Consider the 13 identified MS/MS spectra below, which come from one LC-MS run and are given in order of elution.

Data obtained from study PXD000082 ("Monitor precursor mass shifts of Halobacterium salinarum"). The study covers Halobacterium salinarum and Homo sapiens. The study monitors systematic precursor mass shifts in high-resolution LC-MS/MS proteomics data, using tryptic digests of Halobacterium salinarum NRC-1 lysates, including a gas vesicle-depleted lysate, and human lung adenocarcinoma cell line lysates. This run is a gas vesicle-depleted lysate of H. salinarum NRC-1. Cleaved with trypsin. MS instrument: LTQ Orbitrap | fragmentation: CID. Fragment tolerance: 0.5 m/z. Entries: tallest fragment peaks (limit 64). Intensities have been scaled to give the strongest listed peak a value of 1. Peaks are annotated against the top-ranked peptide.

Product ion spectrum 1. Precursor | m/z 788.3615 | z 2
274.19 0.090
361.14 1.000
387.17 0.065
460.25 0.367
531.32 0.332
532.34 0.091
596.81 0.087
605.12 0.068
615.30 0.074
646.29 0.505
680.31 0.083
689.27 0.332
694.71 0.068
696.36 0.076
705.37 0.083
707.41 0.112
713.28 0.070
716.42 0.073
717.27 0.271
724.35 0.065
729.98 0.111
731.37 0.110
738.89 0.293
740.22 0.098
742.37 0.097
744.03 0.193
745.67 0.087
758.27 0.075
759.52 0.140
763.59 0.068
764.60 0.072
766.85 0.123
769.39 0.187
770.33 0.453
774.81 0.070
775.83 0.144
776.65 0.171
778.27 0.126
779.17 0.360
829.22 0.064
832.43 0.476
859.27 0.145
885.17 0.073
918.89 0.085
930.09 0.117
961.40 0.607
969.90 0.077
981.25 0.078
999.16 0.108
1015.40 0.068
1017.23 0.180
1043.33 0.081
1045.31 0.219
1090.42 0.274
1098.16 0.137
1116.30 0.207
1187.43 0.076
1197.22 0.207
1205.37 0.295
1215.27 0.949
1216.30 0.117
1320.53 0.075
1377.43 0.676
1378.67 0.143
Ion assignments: 274.19 [y2]; 361.14 [y3]; 460.25 [y4]; 531.32 [y5]; 532.34 [y5+i]; 615.30 [b6]; 646.29 [y6]; 680.31 [y13-H2O²⁺]; 689.27 [y13²⁺]; 717.27 [y7]; 738.89 [y14²⁺]; 779.17 [parent-H2O²⁺]; 832.43 [y8]; 859.27 [b8]; 961.40 [y9]; 1045.31 [b10]; 1090.42 [y10]; 1116.30 [b11]; 1205.37 [y11]; 1215.27 [b12]; 1216.30 [b12+i]; 1320.53 [y12]; 1377.43 [y13]
Leading candidate: VVGDDEEDADAVSVR
Posterior probability: 99%
Mass error: +1.5 ppm
Species: Halobacterium salinarum

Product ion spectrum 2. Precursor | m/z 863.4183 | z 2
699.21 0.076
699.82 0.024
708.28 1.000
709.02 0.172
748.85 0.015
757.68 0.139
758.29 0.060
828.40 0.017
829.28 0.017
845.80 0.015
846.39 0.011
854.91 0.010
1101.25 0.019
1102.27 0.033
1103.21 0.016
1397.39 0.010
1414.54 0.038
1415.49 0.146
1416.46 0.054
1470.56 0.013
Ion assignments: 708.28 [y14²⁺]; 757.68 [y15²⁺]; 1414.54 [y14]
Leading candidate: VLVPTDGSEGTNEAVTH
Posterior probability: 85%
Not ruled out: anything else (15%)
Mass error: +0.2 ppm
Species: Halobacterium salinarum

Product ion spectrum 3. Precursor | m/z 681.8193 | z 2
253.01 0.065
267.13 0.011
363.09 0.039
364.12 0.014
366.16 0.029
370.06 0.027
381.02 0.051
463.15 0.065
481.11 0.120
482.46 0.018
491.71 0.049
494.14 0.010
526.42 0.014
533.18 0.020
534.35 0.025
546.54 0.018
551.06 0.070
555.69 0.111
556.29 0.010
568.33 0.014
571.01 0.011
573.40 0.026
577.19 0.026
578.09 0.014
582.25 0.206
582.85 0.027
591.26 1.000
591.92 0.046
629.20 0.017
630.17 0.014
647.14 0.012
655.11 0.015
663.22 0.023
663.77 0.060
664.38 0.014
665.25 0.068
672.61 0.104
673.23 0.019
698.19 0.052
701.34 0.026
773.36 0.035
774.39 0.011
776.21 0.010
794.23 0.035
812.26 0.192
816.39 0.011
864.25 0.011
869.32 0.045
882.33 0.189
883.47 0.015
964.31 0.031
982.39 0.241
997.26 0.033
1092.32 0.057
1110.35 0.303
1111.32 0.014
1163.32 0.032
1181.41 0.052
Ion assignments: 253.01 [y2]; 363.09 [y3-H2O]; 366.16 [b3]; 381.02 [y3]; 463.15 [b4-H2O]; 481.11 [b4]; 494.14 [y4]; 533.18 [y5-H2O]; 551.06 [y5]; 555.69 [b10²⁺]; 582.25 [b11-H2O²⁺]; 591.26 [b11²⁺]; 665.25 [b6]; 672.61 [parent-H2O²⁺]; 698.19 [y6]; 794.23 [b7-H2O]; 812.26 [b7]; 869.32 [b8]; 882.33 [y8]; 883.47 [y8+i]; 964.31 [b9-H2O]; 982.39 [b9]; 997.26 [y9]; 1092.32 [b10-H2O]; 1110.35 [b10]; 1111.32 [b10+i]; 1181.41 [b11]
Leading candidate: EHVDPSFGLQAY
Posterior probability: 99%
Mass error: -0.8 ppm
Species: Halobacterium salinarum

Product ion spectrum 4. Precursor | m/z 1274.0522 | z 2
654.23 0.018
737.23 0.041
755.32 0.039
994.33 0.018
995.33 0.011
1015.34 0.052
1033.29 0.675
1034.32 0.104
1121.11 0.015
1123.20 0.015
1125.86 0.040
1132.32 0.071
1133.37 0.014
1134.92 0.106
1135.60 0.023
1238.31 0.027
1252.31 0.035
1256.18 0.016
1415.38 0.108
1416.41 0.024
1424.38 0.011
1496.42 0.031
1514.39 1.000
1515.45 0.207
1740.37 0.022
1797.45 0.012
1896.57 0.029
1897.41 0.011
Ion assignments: 1015.34 [y10-H2O]; 1033.29 [y10]; 1034.32 [y10+i]; 1123.20 [b9]; 1125.86 [b20-H2O²⁺]; 1132.32 [y11]; 1133.37 [y11+i]; 1134.92 [b20²⁺]; 1135.60 [y20²⁺]; 1252.31 [b10]; 1415.38 [b11]; 1416.41 [b11+i]; 1496.42 [b12-H2O]; 1514.39 [b12]; 1515.45 [b12+i]; 1740.37 [b14]; 1896.57 [b16]; 1897.41 [b16+i]
Leading candidate: YLKDDDEDEEYVPEGVEAATPY
Posterior probability: 90%
Mass error: +1.5 ppm
Species: Halobacterium salinarum

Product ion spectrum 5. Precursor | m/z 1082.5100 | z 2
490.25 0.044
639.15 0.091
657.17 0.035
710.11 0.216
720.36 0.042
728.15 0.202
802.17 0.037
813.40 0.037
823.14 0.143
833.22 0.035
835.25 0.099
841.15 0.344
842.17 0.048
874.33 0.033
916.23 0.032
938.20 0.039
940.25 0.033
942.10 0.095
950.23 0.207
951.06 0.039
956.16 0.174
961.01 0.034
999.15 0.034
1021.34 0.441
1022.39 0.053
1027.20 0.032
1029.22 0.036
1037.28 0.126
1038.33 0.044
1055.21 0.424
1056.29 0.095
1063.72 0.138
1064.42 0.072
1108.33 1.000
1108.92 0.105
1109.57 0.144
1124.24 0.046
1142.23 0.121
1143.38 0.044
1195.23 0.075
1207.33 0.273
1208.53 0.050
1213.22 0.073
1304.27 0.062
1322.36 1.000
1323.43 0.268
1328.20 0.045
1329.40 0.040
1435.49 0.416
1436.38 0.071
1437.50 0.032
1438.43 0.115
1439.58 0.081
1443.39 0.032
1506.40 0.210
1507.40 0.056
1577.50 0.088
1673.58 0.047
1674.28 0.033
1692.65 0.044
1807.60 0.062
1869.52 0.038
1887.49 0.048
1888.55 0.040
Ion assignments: 490.25 [y4]; 639.15 [b6-H2O]; 657.17 [b6]; 710.11 [b7-H2O]; 720.36 [y6]; 728.15 [b7]; 813.40 [a8]; 823.14 [b8-H2O]; 835.25 [y7]; 841.15 [b8]; 842.17 [b8+i]; 938.20 [b9-H2O]; 950.23 [y8]; 951.06 [y8+i]; 956.16 [b9]; 961.01 [y18²⁺]; 1021.34 [y9]; 1022.39 [y9+i]; 1037.28 [b10-H2O]; 1038.33 [b10-H2O+i]; 1055.21 [b10]; 1056.29 [b10+i]; 1108.33 [y10]; 1124.24 [b11-H2O]; 1142.23 [b11]; 1143.38 [b11+i]; 1195.23 [b12-H2O]; 1207.33 [y11]; 1213.22 [b12]; 1304.27 [y12-H2O]; 1322.36 [y12]; 1323.43 [y12+i]; 1328.20 [b13]; 1329.40 [b13+i]; 1435.49 [y13]; 1436.38 [y13+i]; 1443.39 [b14]; 1506.40 [y14]; 1507.40 [y14+i]; 1577.50 [y15]; 1673.58 [b16]; 1692.65 [y16]; 1807.60 [y17]; 1869.52 [b18-H2O]; 1887.49 [b18]; 1888.55 [b18+i]
Leading candidate: ELLDDAAIDVSADDTETLEK at M+1
Posterior probability: 99%
Species: Halobacterium salinarum

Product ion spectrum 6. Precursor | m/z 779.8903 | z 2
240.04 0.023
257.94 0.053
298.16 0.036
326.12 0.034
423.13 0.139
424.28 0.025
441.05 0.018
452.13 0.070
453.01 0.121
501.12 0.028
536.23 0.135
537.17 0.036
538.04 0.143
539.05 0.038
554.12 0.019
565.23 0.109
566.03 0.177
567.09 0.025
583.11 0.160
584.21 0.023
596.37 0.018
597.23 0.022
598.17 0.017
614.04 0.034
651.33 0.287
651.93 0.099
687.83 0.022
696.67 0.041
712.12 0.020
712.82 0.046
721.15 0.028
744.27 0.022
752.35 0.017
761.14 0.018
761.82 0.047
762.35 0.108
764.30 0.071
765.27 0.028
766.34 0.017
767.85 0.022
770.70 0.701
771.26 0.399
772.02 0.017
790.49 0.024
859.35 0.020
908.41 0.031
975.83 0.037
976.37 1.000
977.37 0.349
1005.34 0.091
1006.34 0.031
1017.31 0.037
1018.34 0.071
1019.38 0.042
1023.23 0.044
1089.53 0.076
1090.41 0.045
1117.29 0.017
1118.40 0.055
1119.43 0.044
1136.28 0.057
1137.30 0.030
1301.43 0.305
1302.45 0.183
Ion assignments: 240.04 [b2-H2O]; 257.94 [b2]; 326.12 [y3]; 423.13 [y4]; 424.28 [y4+i]; 452.13 [b4-H2O]; 453.01 [b4-NH3]; 536.23 [y5]; 537.17 [y5+i]; 565.23 [b5-H2O]; 566.03 [b5-NH3]; 567.09 [b5-NH3+i]; 583.11 [b5]; 584.21 [b5+i]; 651.33 [y6 or y12²⁺]; 764.30 [y7]; 765.27 [y7+i]; 770.70 [parent-H2O²⁺]; 908.41 [b8]; 976.37 [y9]; 977.37 [y9+i]; 1005.34 [b9-H2O]; 1023.23 [b9]; 1089.53 [y10]; 1090.41 [y10+i]; 1118.40 [b10-H2O]; 1136.28 [b10]; 1137.30 [b10+i]; 1301.43 [y12]; 1302.45 [y12+i]
Leading candidate: QEPDIPDLDLPAHV
Posterior probability: 99%
Mass error: -0.9 ppm
Species: Halobacterium salinarum

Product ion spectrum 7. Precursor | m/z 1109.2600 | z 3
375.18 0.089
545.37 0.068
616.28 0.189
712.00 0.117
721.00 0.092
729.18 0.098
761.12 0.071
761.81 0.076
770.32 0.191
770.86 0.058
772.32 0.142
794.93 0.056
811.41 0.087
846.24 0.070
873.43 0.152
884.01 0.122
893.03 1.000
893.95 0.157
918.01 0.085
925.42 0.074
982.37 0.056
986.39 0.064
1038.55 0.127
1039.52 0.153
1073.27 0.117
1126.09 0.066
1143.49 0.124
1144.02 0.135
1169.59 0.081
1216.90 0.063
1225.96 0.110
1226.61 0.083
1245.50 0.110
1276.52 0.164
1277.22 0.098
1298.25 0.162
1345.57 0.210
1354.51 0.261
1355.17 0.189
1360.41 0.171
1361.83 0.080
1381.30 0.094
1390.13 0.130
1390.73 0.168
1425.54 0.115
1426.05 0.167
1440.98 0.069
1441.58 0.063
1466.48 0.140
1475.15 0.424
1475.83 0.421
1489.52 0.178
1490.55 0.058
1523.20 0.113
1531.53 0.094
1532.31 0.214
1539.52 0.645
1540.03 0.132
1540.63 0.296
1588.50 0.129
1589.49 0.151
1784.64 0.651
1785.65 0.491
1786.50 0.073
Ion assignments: 375.18 [y3]; 545.37 [y5]; 616.28 [y6]; 721.00 [b16²⁺]; 729.18 [b7]; 761.12 [b17-H2O²⁺]; 770.32 [b17²⁺]; 772.32 [y8]; 794.93 [y16²⁺]; 873.43 [y9]; 884.01 [y18-H2O²⁺]; 893.03 [y18²⁺]; 918.01 [b20²⁺]; 925.42 [b9]; 982.37 [b21²⁺]; 986.39 [y10]; 1038.55 [b10]; 1073.27 [y11]; 1126.09 [b24²⁺]; 1144.02 [y25²⁺]; 1169.59 [b25²⁺]; 1216.90 [b26-H2O²⁺]; 1225.96 [b26²⁺]; 1245.50 [y13]; 1276.52 [b27²⁺]; 1298.25 [y28²⁺]; 1345.57 [b29-H2O²⁺]; 1354.51 [b29²⁺]; 1360.41 [y14]; 1390.13 [b30²⁺]; 1390.73 [y30²⁺]; 1426.05 [b31²⁺]; 1440.98 [y31²⁺]; 1475.15 [b32²⁺]; 1489.52 [y15]; 1490.55 [y15+i]; 1532.31 [b33²⁺]; 1539.52 [b17]; 1588.50 [y16]; 1589.49 [b34²⁺]; 1784.64 [y18]; 1785.65 [y18+i]
Leading candidate: TLVETGKPVISSGGGGVPVVEDGDSLTGVAAVIDK at M+2
Posterior probability: 99%
Species: Halobacterium salinarum

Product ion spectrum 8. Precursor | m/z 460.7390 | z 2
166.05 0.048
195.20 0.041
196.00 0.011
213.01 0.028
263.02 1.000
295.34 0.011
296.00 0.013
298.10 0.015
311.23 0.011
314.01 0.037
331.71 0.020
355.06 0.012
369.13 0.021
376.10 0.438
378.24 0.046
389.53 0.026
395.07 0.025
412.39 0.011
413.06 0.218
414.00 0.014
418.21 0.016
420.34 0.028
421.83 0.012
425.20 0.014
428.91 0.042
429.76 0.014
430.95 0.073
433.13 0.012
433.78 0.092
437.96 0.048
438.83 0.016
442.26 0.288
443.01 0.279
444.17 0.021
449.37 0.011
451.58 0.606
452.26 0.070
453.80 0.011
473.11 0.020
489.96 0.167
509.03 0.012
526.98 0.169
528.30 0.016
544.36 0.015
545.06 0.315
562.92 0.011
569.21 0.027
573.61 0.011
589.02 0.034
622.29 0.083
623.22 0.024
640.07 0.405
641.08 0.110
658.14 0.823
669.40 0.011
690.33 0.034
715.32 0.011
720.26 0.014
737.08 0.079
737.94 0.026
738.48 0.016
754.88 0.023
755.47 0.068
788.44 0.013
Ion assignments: 166.05 [y1]; 213.01 [b2-H2O]; 263.02 [y2]; 314.01 [b3-H2O]; 376.10 [y3]; 413.06 [b4-H2O]; 414.00 [b4-H2O+i]; 430.95 [b4]; 451.58 [parent-H2O²⁺]; 489.96 [y4]; 526.98 [b5-H2O]; 545.06 [b5]; 589.02 [y5]; 640.07 [b6-H2O]; 641.08 [b6-H2O+i]; 658.14 [b6]; 690.33 [y6]; 737.08 [b7-H2O]; 737.94 [b7-H2O+i]
Leading candidate: ETTVNLPF
Posterior probability: 99%
Mass error: -1.8 ppm
Species: Halobacterium salinarum

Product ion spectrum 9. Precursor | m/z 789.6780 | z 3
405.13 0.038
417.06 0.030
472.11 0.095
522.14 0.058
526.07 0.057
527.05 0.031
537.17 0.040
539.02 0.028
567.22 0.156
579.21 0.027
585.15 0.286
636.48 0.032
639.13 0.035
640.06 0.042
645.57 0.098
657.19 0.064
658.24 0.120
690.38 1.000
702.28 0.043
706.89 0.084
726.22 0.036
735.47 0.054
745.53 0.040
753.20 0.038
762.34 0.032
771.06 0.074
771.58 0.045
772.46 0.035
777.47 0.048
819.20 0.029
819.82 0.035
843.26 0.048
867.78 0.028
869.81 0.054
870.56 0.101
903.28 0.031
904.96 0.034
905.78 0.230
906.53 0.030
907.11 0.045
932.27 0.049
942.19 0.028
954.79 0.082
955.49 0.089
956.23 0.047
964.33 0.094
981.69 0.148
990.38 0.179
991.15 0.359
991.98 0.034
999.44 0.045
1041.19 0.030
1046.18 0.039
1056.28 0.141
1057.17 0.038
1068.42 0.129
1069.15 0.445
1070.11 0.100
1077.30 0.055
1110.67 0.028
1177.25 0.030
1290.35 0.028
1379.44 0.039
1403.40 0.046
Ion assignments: 405.13 [y3]; 645.57 [b11²⁺]; 657.19 [b6-H2O]; 658.24 [b6-NH3]; 702.28 [b12²⁺]; 762.34 [y6]; 964.33 [y8]; 981.69 [b17²⁺]
Leading candidate: EGEIDMDMQQILSDEEVEEK
Posterior probability: 90%
Mass error: -0.8 ppm
Species: Halobacterium salinarum

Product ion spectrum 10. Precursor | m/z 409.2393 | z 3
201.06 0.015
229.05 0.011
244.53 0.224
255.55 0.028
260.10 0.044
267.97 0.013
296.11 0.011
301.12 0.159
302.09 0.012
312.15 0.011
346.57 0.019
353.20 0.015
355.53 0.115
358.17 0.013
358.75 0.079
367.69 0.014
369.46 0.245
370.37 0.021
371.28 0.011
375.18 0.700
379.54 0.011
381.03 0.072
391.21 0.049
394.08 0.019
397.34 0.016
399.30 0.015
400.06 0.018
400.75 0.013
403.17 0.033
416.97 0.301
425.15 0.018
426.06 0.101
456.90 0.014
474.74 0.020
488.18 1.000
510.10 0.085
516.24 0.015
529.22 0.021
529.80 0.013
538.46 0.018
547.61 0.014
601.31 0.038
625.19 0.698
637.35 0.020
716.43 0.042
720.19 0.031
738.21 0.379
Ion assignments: 244.53 [y4²⁺]; 255.55 [b5²⁺]; 260.10 [y2]; 301.12 [y5²⁺]; 358.75 [y6²⁺]; 369.46 [b7²⁺]; 375.18 [y3]; 381.03 [b4]; 403.17 [parent-H2O³⁺]; 426.06 [b8²⁺]; 474.74 [b9-H2O²⁺]; 488.18 [y4]; 510.10 [b5]; 529.22 [y9²⁺]; 601.31 [y5]; 625.19 [b6]; 716.43 [y6]; 720.19 [b7-H2O]; 738.21 [b7]
Leading candidate: APVLEDLIDLK
Posterior probability: 99%
Mass error: -0.4 ppm
Species: Halobacterium salinarum

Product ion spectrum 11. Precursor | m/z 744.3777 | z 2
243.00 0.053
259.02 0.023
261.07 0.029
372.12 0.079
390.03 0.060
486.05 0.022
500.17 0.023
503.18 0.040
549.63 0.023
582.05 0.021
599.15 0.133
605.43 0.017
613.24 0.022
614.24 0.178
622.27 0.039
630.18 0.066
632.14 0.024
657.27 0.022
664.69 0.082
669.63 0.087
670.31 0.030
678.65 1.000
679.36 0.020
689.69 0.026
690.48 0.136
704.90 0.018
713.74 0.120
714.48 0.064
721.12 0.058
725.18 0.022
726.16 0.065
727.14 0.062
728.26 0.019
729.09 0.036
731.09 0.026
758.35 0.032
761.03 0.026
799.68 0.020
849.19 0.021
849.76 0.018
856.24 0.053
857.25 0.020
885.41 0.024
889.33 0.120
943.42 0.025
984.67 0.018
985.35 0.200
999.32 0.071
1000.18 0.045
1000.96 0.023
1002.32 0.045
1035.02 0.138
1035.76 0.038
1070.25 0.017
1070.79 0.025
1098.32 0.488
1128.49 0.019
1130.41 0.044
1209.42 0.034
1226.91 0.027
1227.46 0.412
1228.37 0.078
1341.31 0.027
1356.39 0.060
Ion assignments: 243.00 [y2-H2O]; 261.07 [y2]; 390.03 [y3]; 486.05 [b4]; 503.18 [y4]; 582.05 [b5-NH3]; 599.15 [b5]; 614.24 [b10²⁺ or y5-H2O]; 630.18 [y10²⁺]; 632.14 [y5]; 669.63 [b11-H2O²⁺]; 678.65 [b11²⁺]; 856.24 [b7]; 857.25 [b7+i]; 889.33 [y7]; 985.35 [b8]; 1002.32 [y8]; 1098.32 [b9]; 1130.41 [y9]; 1209.42 [b10-H2O]; 1227.46 [b10]; 1228.37 [b10+i]; 1356.39 [b11]
Leading candidate: DLEQLKEEIEEL
Posterior probability: 99%
Mass error: +0.4 ppm
Species: Halobacterium salinarum

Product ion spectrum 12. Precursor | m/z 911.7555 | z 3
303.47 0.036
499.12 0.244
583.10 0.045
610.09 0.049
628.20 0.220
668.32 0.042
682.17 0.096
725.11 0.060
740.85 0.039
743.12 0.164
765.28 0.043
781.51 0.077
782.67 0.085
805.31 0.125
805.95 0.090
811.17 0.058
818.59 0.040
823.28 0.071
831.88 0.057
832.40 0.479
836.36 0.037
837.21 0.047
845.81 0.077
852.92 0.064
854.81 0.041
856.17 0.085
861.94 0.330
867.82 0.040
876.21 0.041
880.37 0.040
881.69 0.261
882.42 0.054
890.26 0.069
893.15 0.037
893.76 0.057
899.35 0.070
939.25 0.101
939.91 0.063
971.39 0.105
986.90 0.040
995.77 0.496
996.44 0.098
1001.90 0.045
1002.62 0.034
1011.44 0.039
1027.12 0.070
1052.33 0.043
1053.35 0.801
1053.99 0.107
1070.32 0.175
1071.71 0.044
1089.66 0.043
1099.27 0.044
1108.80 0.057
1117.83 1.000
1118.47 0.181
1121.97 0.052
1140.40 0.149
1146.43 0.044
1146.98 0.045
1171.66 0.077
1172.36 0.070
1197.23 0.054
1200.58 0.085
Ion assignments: 499.12 [y4]; 610.09 [y5-H2O]; 628.20 [y5]; 743.12 [y6]; 782.67 [b16²⁺]; 832.40 [b17²⁺]; 856.17 [y7]; 861.94 [b25³⁺]; 881.69 [b18²⁺]; 971.39 [y8]; 995.77 [b20²⁺]; 1053.35 [b21²⁺]; 1070.32 [y9]; 1117.83 [b22²⁺]; 1200.58 [y23²⁺]
Leading candidate: DAFPQAAGVVHDAVDAVVDLDEPHDM
Posterior probability: 90%
Mass error: +2.1 ppm
Species: Halobacterium salinarum

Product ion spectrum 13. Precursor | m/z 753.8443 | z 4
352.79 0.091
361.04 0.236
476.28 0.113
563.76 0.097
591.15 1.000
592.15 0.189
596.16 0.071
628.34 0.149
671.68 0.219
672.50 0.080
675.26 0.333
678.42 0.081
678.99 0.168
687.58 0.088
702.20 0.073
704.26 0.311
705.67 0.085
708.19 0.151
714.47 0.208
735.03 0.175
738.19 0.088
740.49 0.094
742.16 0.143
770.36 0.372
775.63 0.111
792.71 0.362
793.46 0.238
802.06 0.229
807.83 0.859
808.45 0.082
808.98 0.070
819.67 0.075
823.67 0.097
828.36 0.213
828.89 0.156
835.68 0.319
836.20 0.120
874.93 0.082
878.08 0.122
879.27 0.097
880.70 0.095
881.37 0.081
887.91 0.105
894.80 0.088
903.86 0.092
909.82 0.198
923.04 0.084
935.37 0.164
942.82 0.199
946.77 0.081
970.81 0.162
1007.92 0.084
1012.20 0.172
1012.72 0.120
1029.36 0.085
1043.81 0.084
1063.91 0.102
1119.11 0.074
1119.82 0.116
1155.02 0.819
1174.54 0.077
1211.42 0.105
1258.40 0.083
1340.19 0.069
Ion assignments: 352.79 [y5²⁺]; 361.04 [y2]; 476.28 [y3]; 563.76 [y9²⁺]; 591.15 [y4]; 592.15 [y4+i]; 628.34 [y10²⁺]; 671.68 [y11²⁺]; 704.26 [y5]; 770.36 [b16-H2O²⁺]; 792.71 [y13²⁺]; 828.36 [y14²⁺]; 835.68 [b17²⁺]; 878.08 [y15²⁺]; 909.82 [y25³⁺]; 942.82 [y26³⁺]; 970.81 [y17²⁺]; 1012.72 [b20²⁺]; 1119.82 [b22²⁺]; 1155.02 [b23²⁺]; 1211.42 [b24²⁺]; 1258.40 [b13]
Leading candidate: ADVSGDVDALEADVAELSEHVDAIDDWR
Posterior probability: 90%
Mass error: -5.0 ppm
Species: Halobacterium salinarum